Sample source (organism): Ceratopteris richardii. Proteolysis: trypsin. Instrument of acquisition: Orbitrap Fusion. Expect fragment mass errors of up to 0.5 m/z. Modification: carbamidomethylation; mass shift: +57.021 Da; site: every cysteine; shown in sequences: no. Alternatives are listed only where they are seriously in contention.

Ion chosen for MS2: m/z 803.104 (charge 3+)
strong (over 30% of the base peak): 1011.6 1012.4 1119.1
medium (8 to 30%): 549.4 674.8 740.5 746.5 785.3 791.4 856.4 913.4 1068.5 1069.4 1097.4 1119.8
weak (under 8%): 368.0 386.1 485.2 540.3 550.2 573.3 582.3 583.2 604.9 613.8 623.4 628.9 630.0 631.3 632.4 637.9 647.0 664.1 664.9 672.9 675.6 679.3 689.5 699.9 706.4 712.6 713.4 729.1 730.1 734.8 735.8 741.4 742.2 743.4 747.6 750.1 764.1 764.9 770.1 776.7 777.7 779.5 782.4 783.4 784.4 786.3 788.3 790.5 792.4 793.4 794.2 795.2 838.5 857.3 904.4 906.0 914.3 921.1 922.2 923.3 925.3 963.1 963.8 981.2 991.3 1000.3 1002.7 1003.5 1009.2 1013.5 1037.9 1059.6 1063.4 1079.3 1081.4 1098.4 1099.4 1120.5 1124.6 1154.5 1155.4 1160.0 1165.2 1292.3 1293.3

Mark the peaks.
b4 386.1 | y9^2+ 549.4 | b6 582.3 | y18^3+ 674.8 | y12^2+ 699.9 | y20-H2O^3+ 740.5 | y20^3+ 746.5 | y6 790.5 | b8-H2O or y14-NH3^2+ 791.4 | y15^2+ 856.4 | y16^2+ 913.4 | y17^2+ 963.1 | y18^2+ 1011.6 | y19^2+ 1068.5 | y9 1097.4 | y9 isotope 1098.4 | y20^2+ 1119.1 | y21^2+ 1154.5

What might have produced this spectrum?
{"VATNPVNLEAATEPPINLYRPK": "99%"}

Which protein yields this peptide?
Ferredoxin--NADP reductase, chloroplastic (KP509_39G037900, A0A8T2Q0I3), residues 74 to 95.

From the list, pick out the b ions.
b4 and b6.

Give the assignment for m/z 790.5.
What appears at m/z 790.5 is y6, namely the last 6 residues (NLYRPK), charge 1+.

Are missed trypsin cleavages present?
The peptide contains none.